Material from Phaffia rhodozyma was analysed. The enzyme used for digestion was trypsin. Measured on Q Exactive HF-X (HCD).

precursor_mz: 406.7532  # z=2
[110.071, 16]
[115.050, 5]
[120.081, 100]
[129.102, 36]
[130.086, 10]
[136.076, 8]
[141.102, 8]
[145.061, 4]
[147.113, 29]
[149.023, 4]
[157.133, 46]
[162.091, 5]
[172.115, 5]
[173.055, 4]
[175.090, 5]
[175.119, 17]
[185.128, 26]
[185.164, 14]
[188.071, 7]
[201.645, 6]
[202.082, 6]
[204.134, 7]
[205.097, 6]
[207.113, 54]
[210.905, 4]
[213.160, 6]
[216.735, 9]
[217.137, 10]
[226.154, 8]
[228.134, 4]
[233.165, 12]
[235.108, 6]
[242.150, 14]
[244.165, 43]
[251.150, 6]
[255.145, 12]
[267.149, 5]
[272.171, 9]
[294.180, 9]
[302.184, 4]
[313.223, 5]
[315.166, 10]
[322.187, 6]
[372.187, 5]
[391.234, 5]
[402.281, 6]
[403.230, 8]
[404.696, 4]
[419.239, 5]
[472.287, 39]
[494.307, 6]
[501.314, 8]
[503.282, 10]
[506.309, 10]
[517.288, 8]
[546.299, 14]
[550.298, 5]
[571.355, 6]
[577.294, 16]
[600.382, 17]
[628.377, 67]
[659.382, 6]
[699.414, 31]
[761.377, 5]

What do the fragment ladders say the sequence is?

A neutral mass of 811.492 Da follows from the precursor at m/z 406.7532 with charge 2+.

y ions, from the C-terminus, starting at water plus a proton (19.018):
y1 175.119: +156.101 = R
y2 272.171: +97.052 = P
y4 472.287: +200.116 = possibly L/I + S, or T + V (order not shown)
y5 571.355: +99.068 = V
y6 628.377: +57.022 = G
y7 699.414: +71.037 = A
Step from the last y ion to MH+: 113.09 = L/I

b fragments, read from the N-terminus, starting with one proton (1.007):
b2 185.128: +184.121 = possibly A + L/I (order not shown)
b3 242.150: +57.022 = G

Reading, N- to C-terminus: LAGV{200.116}PR (unresolved stretches are given as masses). Any L could be I.

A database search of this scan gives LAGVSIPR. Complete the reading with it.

Gap 200.116 -> SI (200.116)
Calculated mass 811.492 Da; observed 811.492 Da.

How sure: 99%
Fragment ions: y6 at 628.377, a2 at 157.133, y4 at 472.287, y7 at 699.414, b2 at 185.128, y1 at 175.119, b3 at 242.150, y2-NH3 at 255.145, int AGVS at 315.166, y2 at 272.171, y5 at 571.355, y4-NH3²⁺ at 228.134